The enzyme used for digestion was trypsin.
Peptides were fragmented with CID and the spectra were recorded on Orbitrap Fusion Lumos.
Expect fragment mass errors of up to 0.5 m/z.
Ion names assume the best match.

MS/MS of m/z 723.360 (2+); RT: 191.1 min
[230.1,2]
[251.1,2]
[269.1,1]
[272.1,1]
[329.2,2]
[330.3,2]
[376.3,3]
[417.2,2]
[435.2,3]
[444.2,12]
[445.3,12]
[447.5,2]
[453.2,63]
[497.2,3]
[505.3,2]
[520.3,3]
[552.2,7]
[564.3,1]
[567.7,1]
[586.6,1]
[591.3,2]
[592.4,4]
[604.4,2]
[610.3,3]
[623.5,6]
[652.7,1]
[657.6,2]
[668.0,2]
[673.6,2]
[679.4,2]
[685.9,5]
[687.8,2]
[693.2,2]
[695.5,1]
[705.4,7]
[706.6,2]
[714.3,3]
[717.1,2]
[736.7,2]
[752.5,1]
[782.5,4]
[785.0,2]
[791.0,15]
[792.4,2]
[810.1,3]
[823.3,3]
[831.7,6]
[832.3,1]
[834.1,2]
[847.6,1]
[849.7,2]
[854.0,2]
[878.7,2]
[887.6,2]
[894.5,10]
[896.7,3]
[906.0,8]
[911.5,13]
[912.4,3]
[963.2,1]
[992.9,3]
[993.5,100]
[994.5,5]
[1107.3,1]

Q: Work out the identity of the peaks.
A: 993.5 b7+ | 453.2 y4+ | 894.5 b6+ | 552.2 y5+ | 823.3 b5+ | 714.3 precursor-H2O++ | 435.2 y4-H2O+ | 269.1 y2+

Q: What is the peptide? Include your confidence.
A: (+229.16)-GM(+15.99)EFLAVPSSY
Confidence: confident

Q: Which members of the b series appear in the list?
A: b5, b6 and b7.

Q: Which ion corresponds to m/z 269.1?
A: The ion y2+ accounts for m/z 269.1: the last 2 residues (SY), charge 1+.

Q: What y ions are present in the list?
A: y2, y4 and y5.

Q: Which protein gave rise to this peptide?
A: 4-hydroxyphenylpyruvate dioxygenase (Hpd, P32755), residues 285 to 295.